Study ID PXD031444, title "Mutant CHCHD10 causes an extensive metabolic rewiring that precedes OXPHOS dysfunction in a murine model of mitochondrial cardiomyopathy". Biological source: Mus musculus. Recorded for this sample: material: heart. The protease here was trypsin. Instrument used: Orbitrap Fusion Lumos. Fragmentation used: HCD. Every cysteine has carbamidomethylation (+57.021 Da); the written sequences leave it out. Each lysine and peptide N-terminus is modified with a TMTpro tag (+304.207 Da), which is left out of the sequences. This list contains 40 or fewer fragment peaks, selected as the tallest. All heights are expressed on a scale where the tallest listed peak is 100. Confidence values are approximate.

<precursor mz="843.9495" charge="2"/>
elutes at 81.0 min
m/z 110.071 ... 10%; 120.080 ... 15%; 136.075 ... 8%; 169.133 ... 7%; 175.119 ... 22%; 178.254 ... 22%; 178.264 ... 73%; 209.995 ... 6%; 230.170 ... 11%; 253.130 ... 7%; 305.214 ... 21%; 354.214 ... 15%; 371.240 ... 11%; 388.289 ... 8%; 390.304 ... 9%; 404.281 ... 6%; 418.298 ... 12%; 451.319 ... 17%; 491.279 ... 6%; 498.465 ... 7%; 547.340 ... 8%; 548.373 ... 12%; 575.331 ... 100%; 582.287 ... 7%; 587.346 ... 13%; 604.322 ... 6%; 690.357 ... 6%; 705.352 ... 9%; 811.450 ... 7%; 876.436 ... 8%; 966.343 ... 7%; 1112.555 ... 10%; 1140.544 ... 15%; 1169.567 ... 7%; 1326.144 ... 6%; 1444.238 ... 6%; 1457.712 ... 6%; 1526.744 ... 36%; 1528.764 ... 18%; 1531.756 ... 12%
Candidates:
- IEYTWDGFPVR (almost certain)
PTMs: only the fixed ones
Monoisotopic mass: 1685.8738 Da
Error: +6.3 ppm
Intensity explained: 45%
Backbone bonds with an ion: 7 of 10
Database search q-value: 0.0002
Precursor neutral mass: 1685.884 Da
Peak assignments:
575.331: y5+
175.119: y1+
305.214: intact tag
120.080: immonium F
354.214: y3-NH3+
1140.544: y9+
418.298: b1+
371.240: y3+
1112.555: b6+
390.304: a1+
876.436: y7+
547.340: b2+
136.075: immonium Y
811.450: b4+
690.357: y6+